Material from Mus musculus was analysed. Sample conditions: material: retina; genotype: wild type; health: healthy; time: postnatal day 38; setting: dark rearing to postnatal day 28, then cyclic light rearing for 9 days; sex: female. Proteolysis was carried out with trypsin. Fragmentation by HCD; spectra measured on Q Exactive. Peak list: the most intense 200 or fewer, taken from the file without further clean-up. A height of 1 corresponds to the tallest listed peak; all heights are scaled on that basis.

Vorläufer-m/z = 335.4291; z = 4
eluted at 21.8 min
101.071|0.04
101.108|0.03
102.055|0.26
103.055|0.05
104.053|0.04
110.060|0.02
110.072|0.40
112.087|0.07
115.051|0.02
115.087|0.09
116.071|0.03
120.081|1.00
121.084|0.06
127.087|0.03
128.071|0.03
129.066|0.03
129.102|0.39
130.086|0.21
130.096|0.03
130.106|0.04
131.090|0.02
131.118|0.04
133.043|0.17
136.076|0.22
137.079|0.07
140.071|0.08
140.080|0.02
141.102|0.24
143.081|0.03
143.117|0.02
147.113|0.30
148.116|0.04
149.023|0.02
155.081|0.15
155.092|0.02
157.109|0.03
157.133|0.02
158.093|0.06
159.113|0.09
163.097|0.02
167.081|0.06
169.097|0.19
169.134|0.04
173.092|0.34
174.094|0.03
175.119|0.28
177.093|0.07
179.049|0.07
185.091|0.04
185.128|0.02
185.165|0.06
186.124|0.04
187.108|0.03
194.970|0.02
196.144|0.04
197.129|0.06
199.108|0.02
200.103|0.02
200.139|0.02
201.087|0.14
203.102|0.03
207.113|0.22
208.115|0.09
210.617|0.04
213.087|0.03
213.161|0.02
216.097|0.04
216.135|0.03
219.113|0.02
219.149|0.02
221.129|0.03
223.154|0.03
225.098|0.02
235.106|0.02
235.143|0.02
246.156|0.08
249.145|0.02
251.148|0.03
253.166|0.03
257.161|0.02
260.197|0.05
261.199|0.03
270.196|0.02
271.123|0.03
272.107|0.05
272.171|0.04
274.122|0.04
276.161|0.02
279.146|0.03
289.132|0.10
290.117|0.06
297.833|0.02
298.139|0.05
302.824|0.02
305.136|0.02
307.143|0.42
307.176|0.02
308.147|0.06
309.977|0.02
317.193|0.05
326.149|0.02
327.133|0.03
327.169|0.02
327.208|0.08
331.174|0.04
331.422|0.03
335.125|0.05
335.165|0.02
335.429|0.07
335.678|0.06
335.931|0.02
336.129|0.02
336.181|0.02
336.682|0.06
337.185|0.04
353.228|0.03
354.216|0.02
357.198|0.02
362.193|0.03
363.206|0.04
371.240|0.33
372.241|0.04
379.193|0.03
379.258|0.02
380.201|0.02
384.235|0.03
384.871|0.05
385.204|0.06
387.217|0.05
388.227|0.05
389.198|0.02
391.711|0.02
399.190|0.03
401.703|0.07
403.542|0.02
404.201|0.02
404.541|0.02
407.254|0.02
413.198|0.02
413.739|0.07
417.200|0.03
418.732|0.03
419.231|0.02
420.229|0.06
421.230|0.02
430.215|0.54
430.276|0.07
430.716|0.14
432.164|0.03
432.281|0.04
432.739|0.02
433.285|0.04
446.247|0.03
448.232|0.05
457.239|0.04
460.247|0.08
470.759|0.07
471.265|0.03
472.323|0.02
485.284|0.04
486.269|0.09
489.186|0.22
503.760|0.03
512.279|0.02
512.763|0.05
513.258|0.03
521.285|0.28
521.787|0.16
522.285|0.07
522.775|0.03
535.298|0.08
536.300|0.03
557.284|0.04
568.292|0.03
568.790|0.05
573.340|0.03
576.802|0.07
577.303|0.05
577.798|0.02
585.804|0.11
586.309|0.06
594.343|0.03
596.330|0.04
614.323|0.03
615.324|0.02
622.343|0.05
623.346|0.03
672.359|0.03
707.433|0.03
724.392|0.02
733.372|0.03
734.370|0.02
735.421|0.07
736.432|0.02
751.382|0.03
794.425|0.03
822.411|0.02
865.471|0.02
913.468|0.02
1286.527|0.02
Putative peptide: PAETNLRHIC(+57.02)K
ID confidence: 0.99
Mods: carbamidomethylation on C10; Monoisotopic mass: 1337.6874 Da; Cleavages seen: 9 of 10; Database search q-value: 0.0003; Observed mass: 1337.687 Da
Annotation: 307.143 [y2]; 110.072 [H immonium]; 129.102 [y1-H2O]; 147.113 [y1]; 521.285 [y8++]; 102.055 [E immonium]; 141.102 [a2]; 130.086 [y1-NH3]; 169.097 [b2]; 133.043 [C(cam) immonium]; 521.787 [y8++ isotope]; 585.804 [y9++]; 289.132 [y2-H2O]; 576.802 [y9-H2O++]; 470.759 [y7++]; 413.739 [y6++]; 112.087 [R-NH3 immonium]; 335.429 [precursor++++]; 522.285 [y8++ 2nd isotope]; 420.229 [y3]; 586.309 [y9++ isotope]; 290.117 [y2-NH3]; 308.147 [y2 isotope]; 335.678 [precursor++++ isotope]; 298.139 [b3]; 577.303 [y9-H2O++ isotope]; 331.174 [precursor-NH3++++]; 485.284 [internal TNLR]; 557.284 [y4]; 210.617 [y3++]; 130.106 [y1-H2O isotope]; 148.116 [y1 isotope]; 279.146 [y4++]; 384.235 [internal NLR]; 399.190 [b4]; 331.422 [precursor-NH3++++ isotope]; 101.108 [K immonium]; 471.265 [y7++ isotope]; 391.711 [b7++]; 407.254 [internal LRH]; 512.279 [y8-H2O++]; 335.931 [precursor++++ 2nd isotope]; 276.161 [y6+++]; 131.090 [y1-NH3 isotope]; 336.181 [precursor++++ 3rd isotope]; 421.230 [y3 isotope]; 357.198 [y5++]